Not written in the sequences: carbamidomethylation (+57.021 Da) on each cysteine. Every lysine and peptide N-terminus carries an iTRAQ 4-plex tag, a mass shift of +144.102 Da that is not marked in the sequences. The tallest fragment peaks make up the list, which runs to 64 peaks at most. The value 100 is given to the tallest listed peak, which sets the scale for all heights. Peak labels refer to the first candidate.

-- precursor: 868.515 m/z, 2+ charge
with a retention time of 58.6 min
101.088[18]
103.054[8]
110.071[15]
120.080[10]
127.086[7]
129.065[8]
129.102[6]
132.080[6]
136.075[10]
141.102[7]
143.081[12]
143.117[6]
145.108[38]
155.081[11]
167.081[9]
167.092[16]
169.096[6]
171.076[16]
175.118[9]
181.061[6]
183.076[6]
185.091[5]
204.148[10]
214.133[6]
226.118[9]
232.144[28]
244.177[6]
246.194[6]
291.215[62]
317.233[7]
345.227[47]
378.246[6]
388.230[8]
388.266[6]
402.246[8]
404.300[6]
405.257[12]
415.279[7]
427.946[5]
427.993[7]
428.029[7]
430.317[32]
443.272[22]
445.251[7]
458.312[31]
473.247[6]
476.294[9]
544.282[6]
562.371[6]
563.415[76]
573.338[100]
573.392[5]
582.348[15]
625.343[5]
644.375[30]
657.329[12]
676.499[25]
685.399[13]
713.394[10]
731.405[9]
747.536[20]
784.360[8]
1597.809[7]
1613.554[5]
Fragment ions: {"b4": 573.338, "y2": 563.415, "y1": 291.215, "b2": 345.227, "a3": 430.317, "b3": 458.312, "b5": 644.375, "b1": 232.144, "y3": 676.499, "y4": 747.536, "y8^2+": 582.348, "a1": 204.148, "b6-H2O": 713.394, "b6": 731.405, "a2": 317.233}
Leading candidate: SLLDASEEAIKK, 99%
Monoisotopic mass: 1735.0093 Da
Matched intensity: 53%
Bonds covered: 10 of 11
From protein: Vinculin (VCL, P18206)
Protein positions: 721-732
Precursor neutral mass: 1735.015 Da
Residues the ladder does not order: none

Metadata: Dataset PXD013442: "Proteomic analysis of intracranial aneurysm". This sample is of Homo sapiens origin. Sample details: material: brain vessel tissue; groups in itraq mix: control and three intracranial aneurysm subgroups (pooled). Protein digestion was performed with trypsin. The mass spectrometer used was LTQ Orbitrap, with HCD as the fragmentation method.